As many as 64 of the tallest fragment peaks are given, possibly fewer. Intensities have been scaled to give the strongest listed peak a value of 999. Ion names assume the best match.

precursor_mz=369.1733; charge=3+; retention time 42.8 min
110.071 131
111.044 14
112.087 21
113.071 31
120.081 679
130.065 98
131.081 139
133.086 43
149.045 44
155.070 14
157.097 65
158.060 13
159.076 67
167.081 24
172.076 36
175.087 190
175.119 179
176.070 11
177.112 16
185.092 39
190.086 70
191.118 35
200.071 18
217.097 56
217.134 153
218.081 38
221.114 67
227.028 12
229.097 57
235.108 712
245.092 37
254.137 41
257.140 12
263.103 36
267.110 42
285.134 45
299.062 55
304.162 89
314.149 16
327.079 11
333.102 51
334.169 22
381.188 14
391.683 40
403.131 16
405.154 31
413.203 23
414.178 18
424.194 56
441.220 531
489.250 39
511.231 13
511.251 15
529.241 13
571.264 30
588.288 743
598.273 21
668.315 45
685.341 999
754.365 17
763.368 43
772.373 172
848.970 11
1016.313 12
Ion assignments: 175.119 -> y1+, 304.162 -> y2+, 441.220 -> y3+, 221.114 -> y3++, 588.288 -> y4+, 685.341 -> y5+, 772.373 -> y6+, 263.103 -> b2+, 424.194 -> y3-NH3+, 571.264 -> y4-NH3+, 668.315 -> y5-NH3+, 334.169 -> y5-H2O++, 754.365 -> y6-H2O+, 413.203 -> y7-H2O++, 245.092 -> b2-H2O+, 235.108 -> a2+, 131.081 -> internal AS-CO, 157.097 -> internal SP-CO, 159.076 -> internal AS, 167.081 -> internal SP-H2O, 185.092 -> internal SP, 257.140 -> internal FH-CO, 267.110 -> internal HE, 285.134 -> internal FH, 414.178 -> internal FHE, 511.231 -> internal PFHE, 110.071 -> imm(H), 112.087 -> imm(R-NH3), 120.081 -> imm(F)
Best match: DFASPFHER (confidence 99%)
Intensity explained: 79% | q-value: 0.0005 | Protein's organism: Homo sapiens | Measured neutral mass: 1104.498 Da | Residues the ladder does not order: D1-F2

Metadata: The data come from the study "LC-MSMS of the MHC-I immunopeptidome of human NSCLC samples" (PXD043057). Origin (species): Homo sapiens. Sample details: material: lung tumor tissue; clinical group: non-small cell lung carcinoma; extract: MHC class I immunoprecipitation (W6/32), eluted peptides. Protease digestion: not performed. Instrument used: orbitrap.